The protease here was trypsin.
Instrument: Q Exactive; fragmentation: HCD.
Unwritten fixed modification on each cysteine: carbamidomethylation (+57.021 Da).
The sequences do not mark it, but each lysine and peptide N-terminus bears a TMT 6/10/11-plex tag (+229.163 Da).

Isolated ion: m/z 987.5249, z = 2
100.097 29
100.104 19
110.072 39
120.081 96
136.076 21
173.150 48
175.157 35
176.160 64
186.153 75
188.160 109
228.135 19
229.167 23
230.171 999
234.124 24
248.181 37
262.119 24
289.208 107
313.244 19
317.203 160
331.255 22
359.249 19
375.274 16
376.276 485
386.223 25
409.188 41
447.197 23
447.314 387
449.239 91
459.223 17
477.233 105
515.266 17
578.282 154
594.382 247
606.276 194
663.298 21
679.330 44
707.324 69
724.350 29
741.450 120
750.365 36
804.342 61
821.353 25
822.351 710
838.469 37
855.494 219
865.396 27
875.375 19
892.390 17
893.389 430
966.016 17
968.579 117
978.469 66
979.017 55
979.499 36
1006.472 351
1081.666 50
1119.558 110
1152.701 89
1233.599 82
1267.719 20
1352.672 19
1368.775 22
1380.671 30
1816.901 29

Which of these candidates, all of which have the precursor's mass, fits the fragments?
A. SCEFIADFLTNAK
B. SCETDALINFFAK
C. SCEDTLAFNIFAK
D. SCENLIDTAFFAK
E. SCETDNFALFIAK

B. Matched b and y ions: 6 for A, 20 for B, 12 for C, 10 for D and 10 for E.

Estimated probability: 99%
Marked peaks: intact tag at 230.171 | b5 at 822.351 | y1 at 376.276 | b6 at 893.389 | y2 at 447.314 | b7 at 1006.472 | y3 at 594.382 | y5 at 855.494 | b3 at 606.276 | b1 at 317.203 | a3 at 578.282 | y4 at 741.450 | y6 at 968.579 | b8 at 1119.558 | a1 at 289.208 | b2 at 477.233 | imm F at 120.081 | a2 at 449.239 | y8 at 1152.701 | b9 at 1233.599 | b4 at 707.324 | b5-H2O at 804.342 | precursor-NH3++ at 979.017 | y7 at 1081.666 | a4 at 679.330 | int(NFF) at 409.188 | y5-NH3 at 838.469 | b10 at 1380.671 | a6 at 865.396 | int(NF-CO) at 234.124 | int(NF) at 262.119 | y10 at 1368.775 | y9 at 1267.719 | b6-H2O at 875.375 | a10 at 1352.672 | y1-NH3 at 359.249 | int(IN) at 228.135 | b2-H2O at 459.223